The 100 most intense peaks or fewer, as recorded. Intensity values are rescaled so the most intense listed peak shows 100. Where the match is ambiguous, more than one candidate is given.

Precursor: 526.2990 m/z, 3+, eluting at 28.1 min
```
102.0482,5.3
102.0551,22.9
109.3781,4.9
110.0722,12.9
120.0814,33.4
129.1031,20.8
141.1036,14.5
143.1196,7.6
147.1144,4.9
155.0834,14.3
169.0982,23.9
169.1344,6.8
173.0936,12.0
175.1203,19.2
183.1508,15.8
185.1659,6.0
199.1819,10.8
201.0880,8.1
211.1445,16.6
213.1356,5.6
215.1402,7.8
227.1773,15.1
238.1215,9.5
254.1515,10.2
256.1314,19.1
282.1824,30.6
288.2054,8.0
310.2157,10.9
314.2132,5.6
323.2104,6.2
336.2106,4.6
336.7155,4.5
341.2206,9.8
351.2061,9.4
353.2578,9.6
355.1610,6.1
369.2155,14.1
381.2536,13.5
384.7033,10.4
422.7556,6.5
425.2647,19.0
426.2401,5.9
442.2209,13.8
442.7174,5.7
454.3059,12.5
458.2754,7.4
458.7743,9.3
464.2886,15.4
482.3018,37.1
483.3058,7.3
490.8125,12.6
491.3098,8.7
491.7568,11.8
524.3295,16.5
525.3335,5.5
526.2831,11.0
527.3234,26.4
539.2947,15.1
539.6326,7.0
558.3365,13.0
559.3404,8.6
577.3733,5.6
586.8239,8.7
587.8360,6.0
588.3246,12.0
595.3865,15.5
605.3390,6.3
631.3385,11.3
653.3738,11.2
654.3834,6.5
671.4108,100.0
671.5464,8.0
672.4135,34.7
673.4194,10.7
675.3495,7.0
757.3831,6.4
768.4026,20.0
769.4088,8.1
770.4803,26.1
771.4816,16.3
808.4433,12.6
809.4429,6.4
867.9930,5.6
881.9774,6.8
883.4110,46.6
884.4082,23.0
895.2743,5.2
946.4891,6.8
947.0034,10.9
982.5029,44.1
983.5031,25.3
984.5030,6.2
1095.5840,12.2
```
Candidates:
1) PGTILIVDDEVHIR - 99%
Theoretical neutral mass: 1575.8621 Da
Precursor error: +8.3 ppm
Intensity explained: 36%
Backbone bonds with an ion: 12 of 13
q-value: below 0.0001
Protein: Response regulator (C3Y92_03435, A0A4P6HHT8)
Stretches of unproven order: P1-G2
Fragment annotation: y8 982.5029; b5 482.3018; y8 13C 983.5031; imm(E) 102.0551; y6 768.4026; y1 175.1203; b3 256.1314; y3 425.2647; y4 524.3295; b6 595.3865; b5-H2O 464.2886; y9-H2O 2+ 539.2947; b2 155.0834; b4 369.2155; y7 2+ 442.2209; imm(H) 110.0722; a5 454.3059; y9 1095.5840; y8 2+ 491.7568; y5 653.3738; y6 2+ 384.7033; a4 341.2206; b3-H2O 238.1215; b4-H2O 351.2061; y6 13C 769.4088; y2 288.2054; b5 13C 483.3058; y5 13C 654.3834; y8 13C2 984.5030; b6-H2O 577.3733; y3 2+ 213.1356; y4 13C 525.3335

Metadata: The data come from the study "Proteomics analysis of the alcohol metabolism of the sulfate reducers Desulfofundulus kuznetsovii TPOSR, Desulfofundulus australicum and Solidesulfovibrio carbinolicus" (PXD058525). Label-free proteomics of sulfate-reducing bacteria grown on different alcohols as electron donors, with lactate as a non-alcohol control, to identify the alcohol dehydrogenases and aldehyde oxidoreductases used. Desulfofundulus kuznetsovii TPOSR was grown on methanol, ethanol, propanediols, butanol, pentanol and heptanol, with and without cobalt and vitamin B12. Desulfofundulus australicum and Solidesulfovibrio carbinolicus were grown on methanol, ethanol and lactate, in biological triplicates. Sample details: material: cells; genotype: wild type; treatment: electron donor: ethanol; dose: 20 mM; medium: sulfate basal medium with cobalt and vitamin B12; time: mid-exponential phase. The digesting enzyme was trypsin. Peptides were fragmented with HCD and the spectra were recorded on Orbitrap Exploris 480.